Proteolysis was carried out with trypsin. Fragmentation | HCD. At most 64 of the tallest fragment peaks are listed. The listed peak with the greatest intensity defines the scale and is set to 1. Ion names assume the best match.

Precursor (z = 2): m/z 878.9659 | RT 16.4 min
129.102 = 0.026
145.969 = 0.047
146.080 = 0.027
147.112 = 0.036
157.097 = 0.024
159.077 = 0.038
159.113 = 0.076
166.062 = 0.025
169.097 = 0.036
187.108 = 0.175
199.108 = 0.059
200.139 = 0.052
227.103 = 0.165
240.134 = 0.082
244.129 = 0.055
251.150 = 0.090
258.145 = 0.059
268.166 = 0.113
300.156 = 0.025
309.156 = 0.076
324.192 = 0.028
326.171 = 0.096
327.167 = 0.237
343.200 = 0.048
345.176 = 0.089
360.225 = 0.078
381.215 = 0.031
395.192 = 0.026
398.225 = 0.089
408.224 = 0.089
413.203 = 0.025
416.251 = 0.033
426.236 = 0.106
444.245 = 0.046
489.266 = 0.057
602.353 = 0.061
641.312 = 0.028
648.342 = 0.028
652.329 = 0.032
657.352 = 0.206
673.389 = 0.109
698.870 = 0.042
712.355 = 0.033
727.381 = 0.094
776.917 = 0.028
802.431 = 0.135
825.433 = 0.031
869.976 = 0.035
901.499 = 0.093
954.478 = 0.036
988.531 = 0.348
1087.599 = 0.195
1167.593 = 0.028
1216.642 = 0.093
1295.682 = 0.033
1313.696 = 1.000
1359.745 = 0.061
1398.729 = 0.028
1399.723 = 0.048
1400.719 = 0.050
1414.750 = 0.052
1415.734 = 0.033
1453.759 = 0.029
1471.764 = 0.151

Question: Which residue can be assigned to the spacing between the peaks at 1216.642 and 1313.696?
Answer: Here the gap is 97.054, a match for proline (P) with its residue mass of 97.053.

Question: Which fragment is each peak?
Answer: 1313.696 is y13 | 988.531 is y10 | 657.352 is y13 2+ | 1087.599 is y11 | 187.108 is b2 | 227.103 is int(PE) | 1471.764 is y15 | 802.431 is y8 | 268.166 is b3-H2O | 673.389 is y7 | 426.236 is b5-H2O | 326.171 is int(PEV) | 727.381 is y15-H2O 2+ | 901.499 is y9 | 1216.642 is y12 | 345.176 is int(SVGT) | 240.134 is int(VGT-H2O) | 360.225 is y4 | 159.113 is a2 | 602.353 is y6 | 199.108 is int(TP) | 258.145 is int(VGT) | 489.266 is y5 | 244.129 is int(SVG) | 1414.750 is y14 | 343.200 is b4 | 444.245 is b5 | 698.870 is y14-H2O 2+ | 159.077 is int(GT) | 147.112 is y1 | 169.097 is b2-H2O | 1295.682 is y13-H2O | 416.251 is a5 | 652.329 is b7-H2O | 1453.759 is y15-H2O | 641.312 is int(PEVSVE) | 648.342 is y13-H2O 2+ | 776.917 is y16-H2O 2+ | 129.102 is y1-H2O | 413.203 is int(PEVS) | 300.156 is int(VEA) | 157.097 is int(VG)

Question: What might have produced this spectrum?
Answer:
#1 VSVGTPEVSVEALEGGVK (prob. 99%)

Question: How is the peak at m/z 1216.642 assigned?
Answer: Peak m/z 1216.642 -> y12: the last 12 residues (EVSVEALEGGVK), charge 1+.

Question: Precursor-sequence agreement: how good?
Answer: The calculated m/z is 878.9700, so the error is -4.7 ppm.

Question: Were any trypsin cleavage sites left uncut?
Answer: No.

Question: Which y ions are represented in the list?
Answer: y1, y4, y5, y6, y7, y8, y9, y10, y11, y12, y13, y14 and y15.